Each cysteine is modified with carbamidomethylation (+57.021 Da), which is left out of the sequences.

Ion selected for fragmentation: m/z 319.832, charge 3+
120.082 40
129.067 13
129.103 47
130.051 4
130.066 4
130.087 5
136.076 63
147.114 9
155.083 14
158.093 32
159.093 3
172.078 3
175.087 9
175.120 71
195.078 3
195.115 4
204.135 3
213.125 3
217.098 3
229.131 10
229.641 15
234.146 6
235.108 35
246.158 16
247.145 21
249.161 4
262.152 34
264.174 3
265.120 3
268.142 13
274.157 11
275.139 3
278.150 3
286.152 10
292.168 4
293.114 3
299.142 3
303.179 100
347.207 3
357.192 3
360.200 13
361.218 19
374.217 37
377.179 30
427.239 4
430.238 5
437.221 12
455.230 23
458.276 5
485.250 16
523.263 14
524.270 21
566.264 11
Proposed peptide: KYYEAGAR
Reliability: 99%
Calculated mass: 956.4716 Da
Explained intensity: 53%
Cleavages seen: 6 of 7
Order taken from the database: K1-Y2
Matched peaks:
y1	175.120
y2	246.158
y3	303.179
y4	374.217
b2	292.168
b3	455.230
y1-NH3	158.093
y2-NH3	229.131
y3-NH3	286.152
y4-NH3	357.192
y5-H2O	485.250
b2-H2O	274.157
b2-NH3	275.139
b3-H2O	437.221
b4-H2O	566.264
a2	264.174
a3	427.239
internal AG	129.067
internal YE-CO	265.120
internal YE	293.114
imm. Y	136.076

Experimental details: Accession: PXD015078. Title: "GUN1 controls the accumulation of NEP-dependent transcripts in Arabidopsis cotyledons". The sample derives from Arabidopsis thaliana. Experimental condition: strain: Col-0; genotype: wild type; material: seedlings (cotyledons); treatment: lincomycin; time: 6 days after sowing; extract: soluble protein fraction. enzyme=trypsin. Mass spectrometer: Q Exactive.